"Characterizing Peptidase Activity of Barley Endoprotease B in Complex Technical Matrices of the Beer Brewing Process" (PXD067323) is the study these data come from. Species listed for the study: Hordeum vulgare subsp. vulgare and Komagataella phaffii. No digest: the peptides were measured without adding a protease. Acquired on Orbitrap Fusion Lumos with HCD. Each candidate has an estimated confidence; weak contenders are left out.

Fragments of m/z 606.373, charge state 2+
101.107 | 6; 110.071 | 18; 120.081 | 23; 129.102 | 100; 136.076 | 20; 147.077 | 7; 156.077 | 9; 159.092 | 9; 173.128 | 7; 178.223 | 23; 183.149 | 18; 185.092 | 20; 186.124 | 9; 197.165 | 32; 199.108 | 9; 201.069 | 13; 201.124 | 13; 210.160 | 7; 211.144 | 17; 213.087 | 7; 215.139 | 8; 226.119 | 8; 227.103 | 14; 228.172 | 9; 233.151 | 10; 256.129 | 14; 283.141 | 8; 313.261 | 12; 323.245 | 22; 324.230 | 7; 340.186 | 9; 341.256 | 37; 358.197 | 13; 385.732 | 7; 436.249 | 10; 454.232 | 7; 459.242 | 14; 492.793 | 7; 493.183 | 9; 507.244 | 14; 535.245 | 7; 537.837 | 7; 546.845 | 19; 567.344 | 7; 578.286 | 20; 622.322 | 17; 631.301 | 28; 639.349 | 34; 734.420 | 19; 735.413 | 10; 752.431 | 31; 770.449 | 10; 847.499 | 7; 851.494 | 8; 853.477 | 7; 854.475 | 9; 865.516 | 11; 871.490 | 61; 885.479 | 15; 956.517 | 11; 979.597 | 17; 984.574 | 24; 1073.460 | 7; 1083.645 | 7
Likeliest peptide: KVLPELNGKLT
Confidence: 99%
Not ruled out: none
PTMs: none
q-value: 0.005
Neutral mass: 1210.731 Da
Annotation:
a1	101.107
b2-H2O	210.160
b2-NH3	211.144
y2-H2O	215.139
b2	228.172
y2	233.151
a3	313.261
b3-H2O	323.245
b3-NH3	324.230
internal-LPE	340.186
b3	341.256
y8^2+	436.249
internal-PELN	454.232
y9^2+	492.793
b10-H2O^2+	537.837
b10^2+	546.845
internal-PELNGK	639.349
b8	851.494
y8-H2O	853.477
y8	871.490
b9	979.597
y9	984.574
y10	1083.645